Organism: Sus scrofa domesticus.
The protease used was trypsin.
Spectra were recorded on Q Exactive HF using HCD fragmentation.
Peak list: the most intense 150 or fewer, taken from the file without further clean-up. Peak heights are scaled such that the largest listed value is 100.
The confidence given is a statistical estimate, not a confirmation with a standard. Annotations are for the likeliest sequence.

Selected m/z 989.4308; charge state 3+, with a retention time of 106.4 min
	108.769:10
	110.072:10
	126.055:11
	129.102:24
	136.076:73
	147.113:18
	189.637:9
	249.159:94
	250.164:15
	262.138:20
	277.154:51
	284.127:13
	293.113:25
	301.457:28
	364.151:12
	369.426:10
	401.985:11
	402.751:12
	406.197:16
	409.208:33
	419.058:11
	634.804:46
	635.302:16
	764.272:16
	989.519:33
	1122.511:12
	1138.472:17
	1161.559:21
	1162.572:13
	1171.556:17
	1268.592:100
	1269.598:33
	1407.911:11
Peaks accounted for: 147.113: y1 +K | 262.138: y2 +D | 409.208: y3 +F | 1171.556: y10 | 1268.592: y11 +P | 634.804: y11^2 | 1138.472: y19^2 | 277.154: b2 +IY | 406.197: b3 +E | 129.102: y1-H2O | 249.159: a2 | 293.113: internal YE | 364.151: internal YEA | 136.076: imm Y | 250.164: a2 isotope | 635.302: y11^2 isotope | 1269.598: y11 isotope
What it could be:
- IYEATLEDC[Carbamidomethyl]C[Carbamidomethyl]AKEDPPAC[Carbamidomethyl]YATVFDK (confidence 0.45)
- LYEATLEDC[Carbamidomethyl]C[Carbamidomethyl]AKEDPPAC[Carbamidomethyl]YATVFDK (confidence 0.45)
Mass alone cannot separate the I and L versions.